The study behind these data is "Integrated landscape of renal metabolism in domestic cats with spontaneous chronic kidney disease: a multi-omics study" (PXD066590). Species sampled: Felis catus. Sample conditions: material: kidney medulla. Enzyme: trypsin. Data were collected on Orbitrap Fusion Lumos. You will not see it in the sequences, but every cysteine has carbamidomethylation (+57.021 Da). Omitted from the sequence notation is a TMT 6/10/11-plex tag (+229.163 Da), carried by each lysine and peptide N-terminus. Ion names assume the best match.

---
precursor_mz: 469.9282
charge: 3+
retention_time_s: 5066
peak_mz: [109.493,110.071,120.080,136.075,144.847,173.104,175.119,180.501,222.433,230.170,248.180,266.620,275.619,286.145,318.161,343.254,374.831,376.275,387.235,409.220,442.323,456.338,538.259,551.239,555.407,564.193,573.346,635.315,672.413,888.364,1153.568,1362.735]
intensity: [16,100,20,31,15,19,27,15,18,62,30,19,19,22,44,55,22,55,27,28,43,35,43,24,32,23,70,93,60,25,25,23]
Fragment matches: 120.080 -> immonium F | 175.119 -> y1 | 230.170 -> tag ion | 318.161 -> y5 2+ | 343.254 -> b1 | 409.220 -> y3 | 538.259 -> y4 | 573.346 -> b3 | 635.315 -> y5 | 672.413 -> b4
First choice: ITEVTPESFR (confidence 99%)
Formula: C60[13C]4H103N14[15N]O20
Calculated mass: 1406.7608 Da
Precursor error: +1.4 ppm
Backbone bonds with an ion: 7 of 9
Protein match: Collagen type XII alpha 1 chain (COL12A1, A0ABI7XGY5)
Location: 1662-1671
Order taken from the database: T2-E3, S8-F9